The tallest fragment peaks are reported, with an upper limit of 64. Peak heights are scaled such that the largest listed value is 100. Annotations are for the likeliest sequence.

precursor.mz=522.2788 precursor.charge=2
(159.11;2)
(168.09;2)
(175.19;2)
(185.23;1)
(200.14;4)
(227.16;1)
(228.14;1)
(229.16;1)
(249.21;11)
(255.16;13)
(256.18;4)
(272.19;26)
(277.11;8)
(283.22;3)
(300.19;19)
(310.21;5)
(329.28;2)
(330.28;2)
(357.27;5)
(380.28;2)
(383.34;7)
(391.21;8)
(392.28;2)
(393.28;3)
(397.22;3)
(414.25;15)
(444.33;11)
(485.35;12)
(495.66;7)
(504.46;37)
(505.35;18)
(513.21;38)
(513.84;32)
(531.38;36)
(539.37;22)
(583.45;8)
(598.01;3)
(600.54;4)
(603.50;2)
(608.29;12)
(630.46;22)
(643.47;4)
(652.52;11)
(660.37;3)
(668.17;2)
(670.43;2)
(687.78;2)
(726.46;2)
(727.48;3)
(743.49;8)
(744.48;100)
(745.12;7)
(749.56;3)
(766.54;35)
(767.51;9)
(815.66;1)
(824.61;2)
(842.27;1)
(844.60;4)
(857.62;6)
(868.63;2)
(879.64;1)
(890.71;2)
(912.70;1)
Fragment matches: 185.23 (y1), 357.27 (y3), 444.33 (y4), 531.38 (y5), 630.46 (y6), 744.48 (y7), 857.62 (y8), 300.19 (b2), 414.25 (b3), 726.46 (y7-H2O), 727.48 (y7-NH3), 283.22 (b2-NH3), 397.22 (b3-NH3), 583.45 (b5-NH3), 670.43 (b6-NH3), 272.19 (a2), 485.35 (a4), 513.21 (prec-H2O²⁺)
Putative IDs:
* WLNVSSTAR[+10.0083], confident, 99%
Modifications: a heavy SILAC label on R9; Chemical formula: C39[13C]6H72N10[15N]4O14; Calculated mass: 1042.5435 Da; Mass error: -0.4 ppm; Share of listed intensity explained: 50%; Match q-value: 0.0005; Protein's organism: Staphylococcus aureus; Order not shown by the fragments: T7-A8

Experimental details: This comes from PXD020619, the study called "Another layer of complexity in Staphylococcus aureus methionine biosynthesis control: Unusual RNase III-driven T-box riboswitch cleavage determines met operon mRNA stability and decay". The sample was taken from Staphylococcus aureus subsp. aureus str. Newman. Sample details: strain: Newman; material: cells; medium: chemically defined medium without methionine; treatment: methionine addition after methionine deprivation; dose: 10 mM methionine. Enzymatic digestion was performed using trypsin. The fragment scans are low resolution (about ±0.5 m/z).